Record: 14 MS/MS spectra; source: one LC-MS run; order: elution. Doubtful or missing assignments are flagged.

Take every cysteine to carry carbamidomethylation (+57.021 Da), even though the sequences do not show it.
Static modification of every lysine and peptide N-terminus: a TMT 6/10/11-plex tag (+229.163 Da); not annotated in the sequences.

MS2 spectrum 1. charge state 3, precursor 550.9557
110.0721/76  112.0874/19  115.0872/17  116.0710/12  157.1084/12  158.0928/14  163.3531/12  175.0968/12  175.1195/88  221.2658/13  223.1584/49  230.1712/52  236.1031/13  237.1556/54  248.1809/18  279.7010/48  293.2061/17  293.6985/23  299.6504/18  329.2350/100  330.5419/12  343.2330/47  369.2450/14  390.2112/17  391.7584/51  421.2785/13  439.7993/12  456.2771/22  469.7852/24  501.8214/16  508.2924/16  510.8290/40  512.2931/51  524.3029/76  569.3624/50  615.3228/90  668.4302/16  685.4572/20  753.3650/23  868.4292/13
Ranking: {"RSIVPSS(+79.97)PQSQR": "90%", "RSIVPS(+79.97)SPQSQR": "10%"}
Too few site-determining ions to place the modification firmly.
Modifications: phosphorylation on S7
Bond coverage: 7 of 11
Source protein: Stromal interaction molecule 2 (Stim2, P83093)
Residues: 517-528
Neutral mass: 1649.845 Da
Order not fixed by the main ion series: R1-S2, S6-S7, P8-Q9, S10-Q11
Marked peaks, taking the likeliest candidate:
110.0721/76[?]  112.0874/19[imm. R-NH3]  115.0872/17[?]  116.0710/12[?]  157.1084/12[y1-H2O]  158.0928/14[y1-NH3]  163.3531/12[?]  175.0968/12[?]  175.1195/88[y1]  221.2658/13[?]  223.1584/49[?]  230.1712/52[cleaved tag]  236.1031/13[?]  237.1556/54[b2(2+)]  248.1809/18[?]  279.7010/48[?]  293.2061/17[?]  293.6985/23[b3(2+)]  299.6504/18[y5-NH3(2+)]  329.2350/100[?]  330.5419/12[?]  343.2330/47[b4(2+)]  369.2450/14[?]  390.2112/17[y3]  391.7584/51[b5(2+)]  421.2785/13[?]  439.7993/12[?]  456.2771/22[b2-NH3]  469.7852/24[b7-H3PO4(2+)]  501.8214/16[?]  508.2924/16[?]  510.8290/40[?]  512.2931/51[?]  524.3029/76[?]  569.3624/50[b3-NH3]  615.3228/90[y5]  668.4302/16[b4-NH3]  685.4572/20[b4]  753.3650/23[?]  868.4292/13[y8-H3PO4]

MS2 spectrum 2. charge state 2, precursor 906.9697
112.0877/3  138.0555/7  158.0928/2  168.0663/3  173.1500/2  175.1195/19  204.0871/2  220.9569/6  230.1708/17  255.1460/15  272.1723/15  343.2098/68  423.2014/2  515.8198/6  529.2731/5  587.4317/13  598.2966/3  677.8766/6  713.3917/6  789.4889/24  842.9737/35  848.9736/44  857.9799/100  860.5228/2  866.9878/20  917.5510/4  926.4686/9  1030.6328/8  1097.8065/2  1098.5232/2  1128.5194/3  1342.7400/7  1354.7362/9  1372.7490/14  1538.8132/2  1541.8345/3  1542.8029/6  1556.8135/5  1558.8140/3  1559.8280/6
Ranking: {"KSDAGISS(+79.97)ADAPR": "85%", "KSDAGIS(+79.97)SADAPR": "10%"}
Too few site-determining ions to place the modification firmly.
Modifications: phosphorylation on S8
Bond coverage: 9 of 12
Source protein: Leucine-rich repeat and immunoglobulin-like domain-containing nogo receptor-interacting protein 1 (Lingo1, Q9D1T0)
Residues: 595-607
Neutral mass: 1811.925 Da
Order not fixed by the main ion series: S2-D3, S7-S8, A9-D10
Marked peaks, taking the likeliest candidate:
112.0877/3[imm. R-NH3]  138.0555/7[?]  158.0928/2[y1-NH3]  168.0663/3[?]  173.1500/2[?]  175.1195/19[y1]  204.0871/2[?]  220.9569/6[?]  230.1708/17[cleaved tag]  255.1460/15[y2-NH3]  272.1723/15[y2]  343.2098/68[y3]  423.2014/2[?]  515.8198/6[b6(2+)]  529.2731/5[y5]  587.4317/13[b1]  598.2966/3[y6-H3PO4]  677.8766/6[?]  713.3917/6[?]  789.4889/24[b3]  842.9737/35[?]  848.9736/44[?]  857.9799/100[p-H3PO4(2+)]  860.5228/2[b4]  866.9878/20[?]  917.5510/4[b5]  926.4686/9[y10-H3PO4]  1030.6328/8[b6]  1097.8065/2[?]  1098.5232/2[?]  1128.5194/3[?]  1342.7400/7[?]  1354.7362/9[?]  1372.7490/14[b10-H3PO4]  1538.8132/2[?]  1541.8345/3[?]  1542.8029/6[?]  1556.8135/5[?]  1558.8140/3[?]  1559.8280/6[?]

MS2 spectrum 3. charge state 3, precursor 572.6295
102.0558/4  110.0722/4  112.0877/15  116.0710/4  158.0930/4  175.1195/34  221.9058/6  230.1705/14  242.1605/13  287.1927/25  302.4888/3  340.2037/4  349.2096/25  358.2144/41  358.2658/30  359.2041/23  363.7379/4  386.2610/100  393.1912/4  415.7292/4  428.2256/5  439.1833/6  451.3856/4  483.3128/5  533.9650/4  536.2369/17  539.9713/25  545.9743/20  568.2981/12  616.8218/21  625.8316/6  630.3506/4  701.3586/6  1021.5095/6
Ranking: {"GVPPPEDLRS(+79.97)PSR": "98%"}
Modifications: phosphorylation on S10
Bond coverage: 5 of 12
Source protein: Pleckstrin homology domain-containing family A member 6 (Plekha6, Q7TQG1)
Residues: 327-339
Neutral mass: 1714.867 Da
Order not fixed by the main ion series: P4-S10, P11-S12
Marked peaks:
102.0558/4[imm. E]  110.0722/4[?]  112.0877/15[imm. R-NH3]  116.0710/4[?]  158.0930/4[y1-NH3]  175.1195/34[y1]  221.9058/6[?]  230.1705/14[cleaved tag]  242.1605/13[?]  287.1927/25[b1]  302.4888/3[?]  340.2037/4[?]  349.2096/25[y6-H3PO4(2+)]  358.2144/41[?]  358.2658/30[a2]  359.2041/23[y3]  363.7379/4[?]  386.2610/100[b2]  393.1912/4[?]  415.7292/4[?]  428.2256/5[y4-H3PO4]  439.1833/6[internal-PPED]  451.3856/4[?]  483.3128/5[b3]  533.9650/4[?]  536.2369/17[internal-PPPED]  539.9713/25[p-H3PO4(3+)]  545.9743/20[?]  568.2981/12[y10-H3PO4(2+)]  616.8218/21[y11-H3PO4(2+)]  625.8316/6[?]  630.3506/4[b10-H3PO4(2+)]  701.3586/6[?]  1021.5095/6[?]

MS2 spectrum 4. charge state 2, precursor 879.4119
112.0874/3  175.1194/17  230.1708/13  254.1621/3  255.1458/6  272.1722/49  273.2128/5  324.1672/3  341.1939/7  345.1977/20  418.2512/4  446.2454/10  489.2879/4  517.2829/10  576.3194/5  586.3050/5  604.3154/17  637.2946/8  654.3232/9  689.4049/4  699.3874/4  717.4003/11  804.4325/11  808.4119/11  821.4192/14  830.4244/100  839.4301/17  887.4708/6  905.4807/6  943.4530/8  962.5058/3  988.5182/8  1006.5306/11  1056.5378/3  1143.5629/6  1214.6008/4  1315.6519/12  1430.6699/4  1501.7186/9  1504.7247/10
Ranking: {"DTASLSTTPSES(+79.97)PR": "98%"}
Modifications: phosphorylation on S12
Bond coverage: 10 of 13
Source protein: Gephyrin (Gphn, Q8BUV3)
Residues: 259-272
Neutral mass: 1756.809 Da
Order not fixed by the main ion series: P9-S12
Marked peaks:
112.0874/3[imm. R-NH3]  175.1194/17[y1]  230.1708/13[cleaved tag]  254.1621/3[y2-H2O]  255.1458/6[y2-NH3]  272.1722/49[y2]  273.2128/5[?]  324.1672/3[?]  341.1939/7[y3-H3PO4]  345.1977/20[b1]  418.2512/4[a2]  446.2454/10[b2]  489.2879/4[a3]  517.2829/10[b3]  576.3194/5[a4]  586.3050/5[b4-H2O]  604.3154/17[b4]  637.2946/8[?]  654.3232/9[y6-H3PO4]  689.4049/4[a5]  699.3874/4[b5-H2O]  717.4003/11[b5]  804.4325/11[b6]  808.4119/11[?]  821.4192/14[?]  830.4244/100[p-H3PO4(2+)]  839.4301/17[?]  887.4708/6[b7-H2O]  905.4807/6[b7]  943.4530/8[y9-H3PO4]  962.5058/3[?]  988.5182/8[b8-H2O]  1006.5306/11[b8]  1056.5378/3[y10-H3PO4]  1143.5629/6[y11-H3PO4]  1214.6008/4[y12-H3PO4]  1315.6519/12[y13-H3PO4]  1430.6699/4[?]  1501.7186/9[?]  1504.7247/10[?]

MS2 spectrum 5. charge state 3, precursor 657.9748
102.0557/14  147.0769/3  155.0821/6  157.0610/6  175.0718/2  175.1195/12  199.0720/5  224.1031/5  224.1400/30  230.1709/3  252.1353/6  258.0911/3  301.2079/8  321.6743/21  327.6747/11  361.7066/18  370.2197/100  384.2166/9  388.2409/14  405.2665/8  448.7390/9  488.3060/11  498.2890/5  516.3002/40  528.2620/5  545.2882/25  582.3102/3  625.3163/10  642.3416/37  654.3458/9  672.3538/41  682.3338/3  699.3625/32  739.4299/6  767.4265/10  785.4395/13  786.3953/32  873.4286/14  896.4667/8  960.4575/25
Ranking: {"ASQSS(+79.97)LESSSGPPCIR": "65%", "ASQS(+79.97)SLESSSGPPCIR": "30%"}
Too few site-determining ions to place the modification firmly.
Source protein: Regulating synaptic membrane exocytosis protein 1 (Rims1, Q99NE5)
Residues: 1447-1462
Neutral mass: 1970.903 Da
Marked peaks, taking the likeliest candidate:
102.0557/14[imm. E]  147.0769/3[internal-SS-CO]  155.0821/6[internal-GP]  157.0610/6[internal-SS-H2O]  175.0718/2[internal-SS]  175.1195/12[y1]  199.0720/5[?]  224.1031/5[?]  224.1400/30[?]  230.1709/3[cleaved tag]  252.1353/6[internal-GPP]  258.0911/3[internal-PC]  301.2079/8[b1]  321.6743/21[y5(2+)]  327.6747/11[?]  361.7066/18[?]  370.2197/100[?]  384.2166/9[?]  388.2409/14[b2]  405.2665/8[?]  448.7390/9[?]  488.3060/11[a3]  498.2890/5[b3-H2O]  516.3002/40[b3]  528.2620/5[y4-NH3]  545.2882/25[y4]  582.3102/3[?]  625.3163/10[p-H3PO4(3+)]  642.3416/37[y5]  654.3458/9[?]  672.3538/41[b5-H3PO4]  682.3338/3[y6-NH3]  699.3625/32[y6]  739.4299/6[?]  767.4265/10[?]  785.4395/13[b6-H3PO4]  786.3953/32[y7]  873.4286/14[y8]  896.4667/8[?]  960.4575/25[y9]

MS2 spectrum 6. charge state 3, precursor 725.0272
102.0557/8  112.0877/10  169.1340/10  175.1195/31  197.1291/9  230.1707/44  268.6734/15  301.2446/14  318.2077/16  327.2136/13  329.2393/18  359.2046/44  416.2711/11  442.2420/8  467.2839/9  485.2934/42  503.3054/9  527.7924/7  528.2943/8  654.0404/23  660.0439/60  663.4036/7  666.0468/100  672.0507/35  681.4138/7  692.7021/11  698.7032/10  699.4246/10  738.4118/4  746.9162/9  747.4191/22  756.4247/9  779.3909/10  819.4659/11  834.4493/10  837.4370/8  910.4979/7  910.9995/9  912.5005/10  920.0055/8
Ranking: {"VSS(+79.97)PVLETVQQRT(+79.97)PSR": "95%"}
Modifications: phosphorylation on S3 and phosphorylation on T13
Bond coverage: 5 of 15
Source protein: Serine/arginine repetitive matrix protein 2 (Srrm2, Q8BTI8)
Residues: 1358-1373
Neutral mass: 2172.060 Da
Order not fixed by the main ion series: S3-V5, L6-T13, P14-S15
Marked peaks:
102.0557/8[imm. E]  112.0877/10[imm. R-NH3]  169.1340/10[?]  175.1195/31[y1]  197.1291/9[?]  230.1707/44[cleaved tag]  268.6734/15[?]  301.2446/14[a1]  318.2077/16[?]  327.2136/13[?]  329.2393/18[b1]  359.2046/44[y3]  416.2711/11[b2]  442.2420/8[y4-H3PO4]  467.2839/9[?]  485.2934/42[b3-H3PO4]  503.3054/9[?]  527.7924/7[y9-H3PO4(2+)]  528.2943/8[y9-H3PO4(2+) iso1]  654.0404/23[?]  660.0439/60[?]  663.4036/7[?]  666.0468/100[?]  672.0507/35[?]  681.4138/7[b5-H3PO4]  692.7021/11[?]  698.7032/10[?]  699.4246/10[?]  738.4118/4[?]  746.9162/9[y13-H3PO4(2+)]  747.4191/22[?]  756.4247/9[?]  779.3909/10[b5]  819.4659/11[?]  834.4493/10[?]  837.4370/8[?]  910.4979/7[?]  910.9995/9[?]  912.5005/10[?]  920.0055/8[?]

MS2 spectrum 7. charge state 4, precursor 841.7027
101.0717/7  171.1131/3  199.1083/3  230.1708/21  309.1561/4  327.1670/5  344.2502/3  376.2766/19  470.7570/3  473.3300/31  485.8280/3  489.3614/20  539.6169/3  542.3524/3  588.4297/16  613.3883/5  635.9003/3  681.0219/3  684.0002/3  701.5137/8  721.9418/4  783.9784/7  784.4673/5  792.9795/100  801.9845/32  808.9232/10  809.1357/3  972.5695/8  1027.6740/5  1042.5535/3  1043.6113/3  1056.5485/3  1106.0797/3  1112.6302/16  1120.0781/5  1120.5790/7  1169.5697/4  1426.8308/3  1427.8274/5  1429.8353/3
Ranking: {"RPEAEGAPGPERAS(+79.97)PGPTAAQPTQLVLK": "90%"}
Modifications: phosphorylation on S14
Bond coverage: 6 of 27
Source protein: OTU domain-containing protein 7A (Otud7a, Q8R554)
Residues: 698-725
Neutral mass: 3362.782 Da
Order not fixed by the main ion series: R1-A7, P8-Q21, P22-Q24
Marked peaks:
101.0717/7[imm. Q]  171.1131/3[?]  199.1083/3[?]  230.1708/21[cleaved tag]  309.1561/4[internal-QPT-H2O]  327.1670/5[internal-QPT]  344.2502/3[?]  376.2766/19[y1]  470.7570/3[b7(2+)]  473.3300/31[?]  485.8280/3[?]  489.3614/20[y2]  539.6169/3[?]  542.3524/3[?]  588.4297/16[y3]  613.3883/5[?]  635.9003/3[?]  681.0219/3[?]  684.0002/3[?]  701.5137/8[y4]  721.9418/4[?]  783.9784/7[?]  784.4673/5[?]  792.9795/100[?]  801.9845/32[?]  808.9232/10[b14-H3PO4(2+)]  809.1357/3[?]  972.5695/8[?]  1027.6740/5[y7]  1042.5535/3[?]  1043.6113/3[?]  1056.5485/3[?]  1106.0797/3[?]  1112.6302/16[?]  1120.0781/5[b21-H3PO4(2+)]  1120.5790/7[b21-H3PO4(2+) iso1]  1169.5697/4[?]  1426.8308/3[?]  1427.8274/5[?]  1429.8353/3[?]

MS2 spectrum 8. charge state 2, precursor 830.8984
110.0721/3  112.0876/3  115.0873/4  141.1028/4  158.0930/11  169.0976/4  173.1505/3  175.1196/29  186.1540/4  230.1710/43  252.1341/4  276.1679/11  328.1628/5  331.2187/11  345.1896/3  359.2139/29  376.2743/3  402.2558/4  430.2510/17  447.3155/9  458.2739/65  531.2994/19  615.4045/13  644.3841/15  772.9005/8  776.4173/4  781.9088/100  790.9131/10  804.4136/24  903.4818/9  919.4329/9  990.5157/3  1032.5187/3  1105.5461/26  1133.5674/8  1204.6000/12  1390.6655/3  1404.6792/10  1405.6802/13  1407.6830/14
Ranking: {"EATLCVSDLS(+79.97)TR": "95%"}
Modifications: phosphorylation on S10
Bond coverage: 10 of 11
Source protein: 5-hydroxytryptamine receptor 2A (Htr2a, P35363)
Residues: 264-275
Neutral mass: 1659.782 Da
Order not fixed by the main ion series: L9-S10
Marked peaks:
110.0721/3[?]  112.0876/3[imm. R-NH3]  115.0873/4[?]  141.1028/4[?]  158.0930/11[y1-NH3]  169.0976/4[?]  173.1505/3[?]  175.1196/29[y1]  186.1540/4[?]  230.1710/43[cleaved tag]  252.1341/4[?]  276.1679/11[y2]  328.1628/5[?]  331.2187/11[a1]  345.1896/3[y3-H3PO4]  359.2139/29[b1]  376.2743/3[?]  402.2558/4[a2]  430.2510/17[b2]  447.3155/9[?]  458.2739/65[y4-H3PO4]  531.2994/19[b3]  615.4045/13[?]  644.3841/15[b4]  772.9005/8[?]  776.4173/4[a5]  781.9088/100[p-H3PO4(2+)]  790.9131/10[?]  804.4136/24[b5]  903.4818/9[b6]  919.4329/9[y8-H3PO4]  990.5157/3[b7]  1032.5187/3[y9-H3PO4]  1105.5461/26[b8]  1133.5674/8[y10-H3PO4]  1204.6000/12[y11-H3PO4]  1390.6655/3[?]  1404.6792/10[?]  1405.6802/13[?]  1407.6830/14[?]

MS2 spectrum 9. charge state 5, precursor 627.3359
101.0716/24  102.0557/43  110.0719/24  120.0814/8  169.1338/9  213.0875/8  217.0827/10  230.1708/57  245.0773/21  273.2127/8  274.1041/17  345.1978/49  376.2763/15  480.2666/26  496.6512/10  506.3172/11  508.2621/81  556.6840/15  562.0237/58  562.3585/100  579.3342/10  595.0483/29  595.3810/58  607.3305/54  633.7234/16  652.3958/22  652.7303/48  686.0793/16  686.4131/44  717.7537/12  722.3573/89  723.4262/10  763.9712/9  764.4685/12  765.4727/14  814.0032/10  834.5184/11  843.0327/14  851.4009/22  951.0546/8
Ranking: {"DYVDEQTGDVPVKSVS(+79.97)RETLK": "25%", "DYVDEQTGDVPVKS(+79.97)VSRETLK": "25%", "DYVDEQT(+79.97)GDVPVKSVSRETLK": "20%", "DYVDEQTGDVPVKSVSRET(+79.97)LK": "20%"}
Too few site-determining ions to place the modification firmly.
Source protein: Syndetin (Vps50, Q8CI71)
Residues: 570-590
Neutral mass: 3131.643 Da
Marked peaks, taking the likeliest candidate:
101.0716/24[imm. Q]  102.0557/43[imm. E]  110.0719/24[?]  120.0814/8[?]  169.1338/9[?]  213.0875/8[?]  217.0827/10[?]  230.1708/57[cleaved tag]  245.0773/21[?]  273.2127/8[?]  274.1041/17[internal-TGD]  345.1978/49[b1]  376.2763/15[y1]  480.2666/26[a2]  496.6512/10[?]  506.3172/11[?]  508.2621/81[b2]  556.6840/15[?]  562.0237/58[?]  562.3585/100[?]  579.3342/10[a3]  595.0483/29[?]  595.3810/58[?]  607.3305/54[b3]  633.7234/16[?]  652.3958/22[?]  652.7303/48[?]  686.0793/16[?]  686.4131/44[?]  717.7537/12[?]  722.3573/89[b4]  723.4262/10[?]  763.9712/9[?]  764.4685/12[?]  765.4727/14[?]  814.0032/10[?]  834.5184/11[?]  843.0327/14[?]  851.4009/22[b5]  951.0546/8[?]

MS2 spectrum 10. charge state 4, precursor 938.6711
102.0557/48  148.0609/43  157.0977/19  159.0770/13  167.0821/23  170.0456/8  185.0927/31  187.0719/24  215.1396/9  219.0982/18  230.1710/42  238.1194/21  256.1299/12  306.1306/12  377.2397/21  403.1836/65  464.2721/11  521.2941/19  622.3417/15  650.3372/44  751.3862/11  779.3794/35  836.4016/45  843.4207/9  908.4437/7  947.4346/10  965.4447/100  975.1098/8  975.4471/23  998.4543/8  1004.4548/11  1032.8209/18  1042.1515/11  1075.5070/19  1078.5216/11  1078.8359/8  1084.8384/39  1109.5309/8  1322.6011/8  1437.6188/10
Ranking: {"FSGEEGEIEDDESGTENREEKDS(+79.97)LQPSAE": "40%", "FSGEEGEIEDDES(+79.97)GTENREEKDSLQPSAE": "35%", "FSGEEGEIEDDESGT(+79.97)ENREEKDSLQPSAE": "20%"}
Too few site-determining ions to place the modification firmly.
Source protein: Thyroid hormone receptor-associated protein 3 (Thrap3, Q569Z6)
Residues: 923-951
Neutral mass: 3750.655 Da
Marked peaks, taking the likeliest candidate:
102.0557/48[imm. E]  148.0609/43[y1]  157.0977/19[internal-PS-CO]  159.0770/13[internal-GT]  167.0821/23[internal-PS-H2O]  170.0456/8[?]  185.0927/31[internal-PS]  187.0719/24[internal-GE]  215.1396/9[?]  219.0982/18[y2]  230.1710/42[cleaved tag]  238.1194/21[internal-PSA-H2O]  256.1299/12[internal-PSA]  306.1306/12[y3]  377.2397/21[b1]  403.1836/65[y4]  464.2721/11[b2]  521.2941/19[b3]  622.3417/15[a4]  650.3372/44[b4]  751.3862/11[a5]  779.3794/35[b5]  836.4016/45[b6]  843.4207/9[?]  908.4437/7[?]  947.4346/10[b7-H2O]  965.4447/100[b7]  975.1098/8[?]  975.4471/23[?]  998.4543/8[?]  1004.4548/11[?]  1032.8209/18[?]  1042.1515/11[?]  1075.5070/19[?]  1078.5216/11[b8]  1078.8359/8[?]  1084.8384/39[?]  1109.5309/8[?]  1322.6011/8[b10]  1437.6188/10[b11]

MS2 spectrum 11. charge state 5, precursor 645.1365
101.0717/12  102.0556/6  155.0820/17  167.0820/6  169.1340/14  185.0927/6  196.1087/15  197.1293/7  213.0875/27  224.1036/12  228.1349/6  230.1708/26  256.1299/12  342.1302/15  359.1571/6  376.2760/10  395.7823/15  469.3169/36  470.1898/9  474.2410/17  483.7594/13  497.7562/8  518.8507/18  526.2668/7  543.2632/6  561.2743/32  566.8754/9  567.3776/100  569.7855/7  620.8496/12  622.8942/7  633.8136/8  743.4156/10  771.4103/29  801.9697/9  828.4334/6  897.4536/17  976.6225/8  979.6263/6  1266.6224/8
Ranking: {"EDSPLGS(+79.97)PGSQPGTPDEQPVFGKK": "98%"}
Modifications: phosphorylation on S7
Bond coverage: 10 of 23
Source protein: Ermin (Ermn, Q5EBJ4)
Residues: 221-244
Neutral mass: 3220.646 Da
Order not fixed by the main ion series: E1-D2, P4-L5, S7-T14, P15-Q18, G22-K23
Marked peaks:
101.0717/12[imm. Q]  102.0556/6[imm. E]  155.0820/17[internal-PG]  167.0820/6[internal-SP-H2O]  169.1340/14[internal-PV-CO]  185.0927/6[internal-SP]  196.1087/15[?]  197.1293/7[internal-PV]  213.0875/27[internal-PD]  224.1036/12[?]  228.1349/6[?]  230.1708/26[cleaved tag]  256.1299/12[internal-PGT]  342.1302/15[internal-PDE]  359.1571/6[?]  376.2760/10[y1]  395.7823/15[y3(2+)]  469.3169/36[y4(2+)]  470.1898/9[internal-PDEQ]  474.2410/17[b2]  483.7594/13[?]  497.7562/8[?]  518.8507/18[y5(2+)]  526.2668/7[?]  543.2632/6[b3-H2O]  561.2743/32[b3]  566.8754/9[?]  567.3776/100[y6(2+)]  569.7855/7[?]  620.8496/12[?]  622.8942/7[y7-NH3(2+)]  633.8136/8[?]  743.4156/10[a5]  771.4103/29[b5]  801.9697/9[y10(2+)]  828.4334/6[b6]  897.4536/17[b7-H3PO4]  976.6225/8[?]  979.6263/6[?]  1266.6224/8[b11-H3PO4]

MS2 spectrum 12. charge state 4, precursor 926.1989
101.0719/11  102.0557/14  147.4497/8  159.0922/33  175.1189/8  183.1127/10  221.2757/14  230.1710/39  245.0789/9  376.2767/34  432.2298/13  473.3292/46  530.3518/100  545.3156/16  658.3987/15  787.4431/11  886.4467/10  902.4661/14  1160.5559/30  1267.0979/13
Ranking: {"SDLIEDEELEDTGKGS(+79.97)EDEWEQVGPK": "55%", "SDLIEDEELEDT(+79.97)GKGSEDEWEQVGPK": "35%"}
Too few site-determining ions to place the modification firmly.
Source protein: Ubiquitin carboxyl-terminal hydrolase 10 (Usp10, P52479)
Residues: 555-580
Neutral mass: 3700.766 Da
Marked peaks, taking the likeliest candidate:
101.0719/11[imm. Q]  102.0557/14[imm. E]  147.4497/8[?]  159.0922/33[imm. W]  175.1189/8[?]  183.1127/10[?]  221.2757/14[?]  230.1710/39[cleaved tag]  245.0789/9[internal-ED]  376.2767/34[y1]  432.2298/13[b2]  473.3292/46[y2]  530.3518/100[y3]  545.3156/16[b3]  658.3987/15[b4]  787.4431/11[b5]  886.4467/10[?]  902.4661/14[b6]  1160.5559/30[b8]  1267.0979/13[?]

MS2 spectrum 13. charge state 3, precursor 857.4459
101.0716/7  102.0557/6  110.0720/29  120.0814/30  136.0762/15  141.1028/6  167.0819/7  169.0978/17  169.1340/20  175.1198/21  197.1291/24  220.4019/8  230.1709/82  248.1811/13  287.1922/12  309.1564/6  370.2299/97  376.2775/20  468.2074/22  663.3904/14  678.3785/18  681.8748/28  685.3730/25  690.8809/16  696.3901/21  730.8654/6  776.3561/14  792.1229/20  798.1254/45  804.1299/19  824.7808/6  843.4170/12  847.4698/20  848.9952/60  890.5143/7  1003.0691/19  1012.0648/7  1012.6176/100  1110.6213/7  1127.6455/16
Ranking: {"GT(+79.97)PQT(+79.97)PKDDPVLTLLSNR": "90%"}
Modifications: phosphorylation on T2 and phosphorylation on T5
Bond coverage: 6 of 17
Source protein: Metal transporter CNNM1 (Cnnm1, Q0GA42)
Residues: 820-837
Neutral mass: 2569.316 Da
Order not fixed by the main ion series: P3-T5, P6-D8, P10-N17
Marked peaks:
101.0716/7[imm. Q]  102.0557/6[?]  110.0720/29[?]  120.0814/30[?]  136.0762/15[?]  141.1028/6[?]  167.0819/7[?]  169.0978/17[?]  169.1340/20[internal-PV-CO]  175.1198/21[y1]  197.1291/24[internal-PV]  220.4019/8[?]  230.1709/82[cleaved tag]  248.1811/13[?]  287.1922/12[b1]  309.1564/6[?]  370.2299/97[b2-H3PO4]  376.2775/20[?]  468.2074/22[b2]  663.3904/14[?]  678.3785/18[?]  681.8748/28[?]  685.3730/25[internal-PKDD]  690.8809/16[?]  696.3901/21[?]  730.8654/6[b9-H3PO4(2+)]  776.3561/14[b5-H3PO4]  792.1229/20[?]  798.1254/45[?]  804.1299/19[?]  824.7808/6[p-H3PO4(3+)]  843.4170/12[?]  847.4698/20[?]  848.9952/60[y13(2+)]  890.5143/7[y14-H3PO4(2+)]  1003.0691/19[y16-H3PO4(2+)]  1012.0648/7[?]  1012.6176/100[y9]  1110.6213/7[y10-NH3]  1127.6455/16[y10]

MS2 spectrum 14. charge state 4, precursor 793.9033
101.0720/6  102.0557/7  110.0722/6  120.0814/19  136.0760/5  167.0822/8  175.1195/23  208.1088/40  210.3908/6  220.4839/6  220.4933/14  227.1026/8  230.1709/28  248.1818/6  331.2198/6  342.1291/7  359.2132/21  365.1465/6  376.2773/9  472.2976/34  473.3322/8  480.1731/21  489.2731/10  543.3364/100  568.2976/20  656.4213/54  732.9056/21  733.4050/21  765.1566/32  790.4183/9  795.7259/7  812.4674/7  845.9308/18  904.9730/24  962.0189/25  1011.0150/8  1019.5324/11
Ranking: {"ELALSS(+79.97)PEDLTQDFEELKREER": "80%", "ELALS(+79.97)SPEDLTQDFEELKREER": "10%"}
Too few site-determining ions to place the modification firmly.
Source protein: Microtubule-associated protein 1A (Map1a, Q9QYR6)
Residues: 522-543
Neutral mass: 3171.584 Da
Marked peaks, taking the likeliest candidate:
101.0720/6[imm. Q]  102.0557/7[imm. E]  110.0722/6[?]  120.0814/19[imm. F]  136.0760/5[?]  167.0822/8[?]  175.1195/23[y1]  208.1088/40[?]  210.3908/6[?]  220.4839/6[?]  220.4933/14[?]  227.1026/8[internal-PE]  230.1709/28[cleaved tag]  248.1818/6[?]  331.2198/6[a1]  342.1291/7[internal-PED]  359.2132/21[b1]  365.1465/6[?]  376.2773/9[?]  472.2976/34[b2]  473.3322/8[?]  480.1731/21[?]  489.2731/10[?]  543.3364/100[b3]  568.2976/20[?]  656.4213/54[b4]  732.9056/21[y9(2+)]  733.4050/21[y9(2+) iso1]  765.1566/32[?]  790.4183/9[y10(2+)]  795.7259/7[?]  812.4674/7[b6-H3PO4]  845.9308/18[y11-NH3(2+)]  904.9730/24[y12(2+)]  962.0189/25[?]  1011.0150/8[?]  1019.5324/11[?]

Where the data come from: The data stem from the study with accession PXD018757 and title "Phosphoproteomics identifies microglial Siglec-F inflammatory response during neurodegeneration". The sample originates from Mus musculus. Experimental condition: method: TMT labelled, phosphopeptide enrichment, LC-MS/MS. Enzyme used for proteolysis: trypsin. Fragment ions were generated by HCD.